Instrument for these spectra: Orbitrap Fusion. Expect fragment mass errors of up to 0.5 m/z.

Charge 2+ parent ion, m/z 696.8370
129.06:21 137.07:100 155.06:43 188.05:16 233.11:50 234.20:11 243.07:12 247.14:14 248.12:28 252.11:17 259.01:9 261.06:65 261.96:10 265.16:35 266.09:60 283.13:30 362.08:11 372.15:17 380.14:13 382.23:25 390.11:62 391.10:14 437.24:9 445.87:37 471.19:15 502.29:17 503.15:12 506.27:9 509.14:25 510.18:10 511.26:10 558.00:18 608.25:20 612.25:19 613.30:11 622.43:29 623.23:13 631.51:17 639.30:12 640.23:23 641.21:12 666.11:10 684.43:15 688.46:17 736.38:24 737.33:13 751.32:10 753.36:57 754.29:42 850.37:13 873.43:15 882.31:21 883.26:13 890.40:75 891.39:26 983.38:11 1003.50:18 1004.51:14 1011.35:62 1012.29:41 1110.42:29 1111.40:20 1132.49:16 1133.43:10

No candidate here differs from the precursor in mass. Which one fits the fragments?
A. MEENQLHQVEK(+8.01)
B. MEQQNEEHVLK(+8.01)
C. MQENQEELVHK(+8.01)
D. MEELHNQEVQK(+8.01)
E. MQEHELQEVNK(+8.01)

(D)
Looking at matched b and y ions, we get 9 for A, 6 for B, 8 for C, 21 for D and 5 for E.

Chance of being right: 0.99
Interpreted peaks: 137.07 = y1-H2O, 890.40 = y7, 261.06 = b2, 390.11 = b3, 1011.35 = b8, 266.09 = y2-NH3, 753.36 = y6, 233.11 = a2, 155.06 = y1, 1012.29 = b8 13C, 445.87 = y7++, 265.16 = y2-H2O, 283.13 = y2, 1110.42 = b9, 891.39 = y7 13C, 382.23 = y3, 640.23 = b5, 882.31 = b7, 1111.40 = b9 13C, 612.25 = a5, 1003.50 = y8, 502.29 = y8++, 631.51 = y10++, 372.15 = b3-H2O, 1132.49 = y9, 873.43 = y7-NH3, 391.10 = b3 13C, 1004.51 = y8 13C, 883.26 = b7 13C, 503.15 = b4, 641.21 = b5 13C, 639.30 = y5, 243.07 = b2-H2O, 983.38 = a8, 362.08 = a3, 511.26 = y4, 1133.43 = y9 13C, 506.27 = b8++